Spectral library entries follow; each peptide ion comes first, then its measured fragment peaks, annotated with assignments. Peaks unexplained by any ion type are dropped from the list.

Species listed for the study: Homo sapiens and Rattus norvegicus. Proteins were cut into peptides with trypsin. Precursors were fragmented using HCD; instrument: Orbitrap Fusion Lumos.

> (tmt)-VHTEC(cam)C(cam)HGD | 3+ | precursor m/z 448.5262
BEGIN PEAKS
    110.0721|100 imm(H)
    133.0439|13 imm(C(cam))
    191.0676|6 y(2)
    195.0891|5 internal-HG
    203.1040|4 internal-TE-28
    230.1717|25 tag ion
    231.0992|3 internal-TE
    233.6540|14 b(2)^2
    270.1039|6 internal-C(cam)H-28
    275.1730|12 b(3)-18^2
    284.1783|8 b(3)^2
    298.0990|6 internal-C(cam)H
    301.2455|23 a(1)
    328.1274|16 y(3)
    329.2407|46 b(1)
    339.6947|8 b(4)-18^2
    348.6993|5 b(4)^2
    419.7103|6 b(5)-18^2
    438.3055|7 a(2)
    458.1303|2 internal-C(cam)C(cam)H
    466.3007|19 b(2)
    488.1590|3 y(4)
    648.1909|3 y(5)
    696.3928|4 b(4)
    759.2233|2 y(6)-18
END PEAKS
Reliability: 99%

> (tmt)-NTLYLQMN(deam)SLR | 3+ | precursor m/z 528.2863
BEGIN PEAKS
    101.0717|5 imm(Q)
    136.0766|35 imm(Y)
    175.1201|14 y(1)
    230.1718|76 tag ion
    316.2204|10 a(1)
    344.2155|100 b(1)
    375.2375|35 y(3)
    417.2686|6 a(2)
    445.2639|36 b(2)
    473.2376|4 y(4)-17
    490.2652|23 y(4)
    530.3540|9 a(3)
    558.3489|42 b(3)
    621.3063|18 y(5)
    693.4182|8 a(4)
    721.4133|35 b(4)
    732.3384|8 y(6)-17
    749.3652|9 y(6)
    834.4962|4 b(5)
    862.4506|5 y(7)
END PEAKS
Reliability: 99%

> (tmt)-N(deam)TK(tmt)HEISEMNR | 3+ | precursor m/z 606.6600
BEGIN PEAKS
    102.0557|9 imm(E)
    110.0720|18 imm(H)
    158.0935|8 y(1)-17
    175.1202|35 y(1)
    230.1718|100 tag ion
    345.1996|53 b(1)
    420.2054|8 y(3)
    470.7876|7 b(4)^2
    535.3099|14 b(5)^2
    699.8901|9 b(8)^2
    737.3924|30 y(10)^2
    749.3663|10 y(6)
    1015.4700|8 y(8)
END PEAKS
Reliability: 98%

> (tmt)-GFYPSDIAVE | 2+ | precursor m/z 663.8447
BEGIN PEAKS
    136.0765|4 imm(Y)
    143.1188|7 internal-AV-28
    148.0614|13 y(1)
    171.1139|3 internal-AV
    229.1198|2 y(2)-18
    230.1717|9 tag ion
    247.1306|9 y(2)
    282.1104|13 internal-PSD-18
    287.1936|6 b(1)
    300.1211|11 internal-PSD
    406.2678|8 a(2)
    434.2629|27 b(2)
    569.3320|15 a(3)
    597.3273|62 b(3)
    753.4197|1 a(5)
    763.4026|4 b(5)-18
    781.4127|4 b(5)
    878.4297|2 b(6)-18
    896.4403|100 b(6)
    981.5312|1 a(7)
    1009.5259|6 b(7)
    1080.5638|3 b(8)
END PEAKS
Reliability: 99%